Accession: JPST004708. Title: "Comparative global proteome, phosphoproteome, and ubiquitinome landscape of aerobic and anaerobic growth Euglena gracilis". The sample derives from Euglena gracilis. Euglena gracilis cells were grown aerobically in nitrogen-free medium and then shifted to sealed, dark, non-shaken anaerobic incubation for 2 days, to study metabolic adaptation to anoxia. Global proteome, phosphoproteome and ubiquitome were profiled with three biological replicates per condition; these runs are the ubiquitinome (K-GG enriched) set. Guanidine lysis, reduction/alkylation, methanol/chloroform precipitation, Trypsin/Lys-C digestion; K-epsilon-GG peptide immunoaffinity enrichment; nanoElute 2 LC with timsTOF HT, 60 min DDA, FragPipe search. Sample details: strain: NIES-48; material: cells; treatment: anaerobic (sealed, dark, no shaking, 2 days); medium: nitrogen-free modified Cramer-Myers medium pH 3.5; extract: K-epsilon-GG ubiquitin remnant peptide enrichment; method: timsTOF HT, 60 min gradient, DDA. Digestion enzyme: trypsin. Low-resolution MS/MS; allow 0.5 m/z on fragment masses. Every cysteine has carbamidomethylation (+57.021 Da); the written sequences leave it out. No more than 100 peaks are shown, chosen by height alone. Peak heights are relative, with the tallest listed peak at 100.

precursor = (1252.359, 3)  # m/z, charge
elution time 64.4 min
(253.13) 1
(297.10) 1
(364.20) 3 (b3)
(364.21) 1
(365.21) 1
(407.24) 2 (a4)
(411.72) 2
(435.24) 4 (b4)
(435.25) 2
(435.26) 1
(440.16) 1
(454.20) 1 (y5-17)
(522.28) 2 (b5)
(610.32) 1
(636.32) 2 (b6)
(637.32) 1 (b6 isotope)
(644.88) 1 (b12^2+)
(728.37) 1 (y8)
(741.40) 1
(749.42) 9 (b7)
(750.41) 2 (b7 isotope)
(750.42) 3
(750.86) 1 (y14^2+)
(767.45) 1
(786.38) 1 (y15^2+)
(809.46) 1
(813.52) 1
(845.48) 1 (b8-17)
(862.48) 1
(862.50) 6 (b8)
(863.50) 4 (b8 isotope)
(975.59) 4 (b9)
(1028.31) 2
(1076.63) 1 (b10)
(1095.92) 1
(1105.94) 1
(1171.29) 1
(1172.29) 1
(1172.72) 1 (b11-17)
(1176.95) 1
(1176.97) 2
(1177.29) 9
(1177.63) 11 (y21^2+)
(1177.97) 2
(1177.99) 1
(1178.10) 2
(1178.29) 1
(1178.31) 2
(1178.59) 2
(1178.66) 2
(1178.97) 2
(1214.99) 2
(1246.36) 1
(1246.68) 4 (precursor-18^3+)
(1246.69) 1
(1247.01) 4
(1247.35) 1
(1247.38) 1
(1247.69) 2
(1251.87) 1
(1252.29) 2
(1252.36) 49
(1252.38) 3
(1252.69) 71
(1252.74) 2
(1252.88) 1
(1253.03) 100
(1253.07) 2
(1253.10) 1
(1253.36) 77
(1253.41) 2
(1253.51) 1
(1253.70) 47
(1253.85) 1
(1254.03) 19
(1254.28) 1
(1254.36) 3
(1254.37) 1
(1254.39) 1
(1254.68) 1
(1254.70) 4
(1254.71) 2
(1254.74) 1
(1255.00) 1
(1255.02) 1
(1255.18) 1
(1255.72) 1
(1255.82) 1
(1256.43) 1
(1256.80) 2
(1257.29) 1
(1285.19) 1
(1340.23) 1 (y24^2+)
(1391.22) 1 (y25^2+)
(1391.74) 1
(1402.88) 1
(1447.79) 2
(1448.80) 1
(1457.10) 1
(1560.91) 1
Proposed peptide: LIHASNLLLTLVLELVFFFAAETWREAGEGPLGK
Reliability: fairly confident, 90%
Molecular formula: C178H276N42O47; Explained intensity: 12%; Measured neutral mass: 3754.055 Da; Order taken from the database: L1-H3, L11-V12, E14-F19, A21-E26, A27-K34